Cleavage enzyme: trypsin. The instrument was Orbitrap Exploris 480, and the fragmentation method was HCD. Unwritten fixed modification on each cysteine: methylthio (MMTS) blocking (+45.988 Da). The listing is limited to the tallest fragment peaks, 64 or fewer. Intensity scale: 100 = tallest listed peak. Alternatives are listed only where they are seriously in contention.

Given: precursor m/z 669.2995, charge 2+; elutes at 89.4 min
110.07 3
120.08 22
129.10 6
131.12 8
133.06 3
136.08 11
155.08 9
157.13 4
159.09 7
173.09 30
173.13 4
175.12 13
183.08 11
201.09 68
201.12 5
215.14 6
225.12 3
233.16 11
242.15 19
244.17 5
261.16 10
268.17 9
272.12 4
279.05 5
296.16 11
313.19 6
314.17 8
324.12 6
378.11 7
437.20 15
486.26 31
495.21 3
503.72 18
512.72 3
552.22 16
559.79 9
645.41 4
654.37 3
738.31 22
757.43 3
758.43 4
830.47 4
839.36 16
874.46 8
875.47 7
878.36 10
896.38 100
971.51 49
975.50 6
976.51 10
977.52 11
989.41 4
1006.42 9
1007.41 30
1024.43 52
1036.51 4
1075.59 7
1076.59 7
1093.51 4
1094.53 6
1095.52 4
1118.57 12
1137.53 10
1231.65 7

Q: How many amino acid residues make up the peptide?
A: Its length is 11 residues.

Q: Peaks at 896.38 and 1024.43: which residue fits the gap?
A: The gap amounts to 128.05; the matching residue is glutamine (Q) at residue mass 128.06.

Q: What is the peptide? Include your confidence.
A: EAIQGTWDLCR
Conf.: good

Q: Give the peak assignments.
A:
immonium W 159.09
a2 173.09
y1 175.12
b2-H2O 183.08
b2 201.09
IQ internal 242.15
b3-H2O 296.16
AIQ internal 313.19
b3 314.17
y2 324.12
DLC internal 378.11
y3 437.20
y8-H2O^2+ 503.72
y8^2+ 512.72
y5 738.31
y6 839.36
y7-H2O 878.36
y7 896.38
y8-H2O 1006.42
y8-NH3 1007.41
y8 1024.43
y9 1137.53

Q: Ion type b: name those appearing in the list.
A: b2 and b3.

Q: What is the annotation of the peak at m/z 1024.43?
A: The ion observed at m/z 1024.43 is y8. It represents the last 8 residues (QGTWDLCR), charge 1+.

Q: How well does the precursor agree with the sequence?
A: The calculated m/z is 669.3025, so the error is -4.4 ppm.

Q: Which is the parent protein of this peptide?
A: Hermansky-Pudlak syndrome 5 protein homolog (Saa4, Q7TMC3), residues 727 to 737.